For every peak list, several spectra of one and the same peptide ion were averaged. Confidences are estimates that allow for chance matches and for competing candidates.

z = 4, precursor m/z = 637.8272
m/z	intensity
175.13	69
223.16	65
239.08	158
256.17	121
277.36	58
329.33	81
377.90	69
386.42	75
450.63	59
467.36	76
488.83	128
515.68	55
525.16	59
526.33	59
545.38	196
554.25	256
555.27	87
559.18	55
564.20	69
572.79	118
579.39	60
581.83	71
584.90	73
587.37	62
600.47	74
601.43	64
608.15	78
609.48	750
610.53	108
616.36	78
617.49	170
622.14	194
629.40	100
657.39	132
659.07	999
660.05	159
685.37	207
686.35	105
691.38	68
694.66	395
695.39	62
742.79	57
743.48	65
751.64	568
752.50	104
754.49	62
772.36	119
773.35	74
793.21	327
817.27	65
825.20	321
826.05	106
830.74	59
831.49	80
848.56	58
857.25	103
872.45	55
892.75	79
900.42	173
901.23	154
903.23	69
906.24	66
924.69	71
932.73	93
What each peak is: y1 (175.13), b2-NH3 (239.08), b2 (256.17), y6^2 (329.33), b4 (467.36), y8^2 (488.83), y9^2 (545.38), b5 (554.25), b5 13C (555.27), y10^2 (609.48), y16^3 (622.14), y6 (657.39), y11^2 (659.07), b6 (685.37), b6 13C (686.35), y12^2 (694.66), y13^2 (751.64), b7 (772.36), b7 13C (773.35), y14^2 (825.20), a8 (872.45), b8 (900.42), y16^2 (932.73)
Proposed peptide: VRPNSMSQM(+15.99)NAVQLYRPSVAQR
P(correct): 0.99
Elemental formula: C106H178N36O33S2 | Intensity explained: 61% | Cleavages seen: 14 of 21 | Order taken from the database: V1-R2, P3-N4, Y15-R16, P17-Q21

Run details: Sample source (organism): Escherichia coli. The experiment used HCD for fragmentation. Fragment tolerance: 0.5 m/z.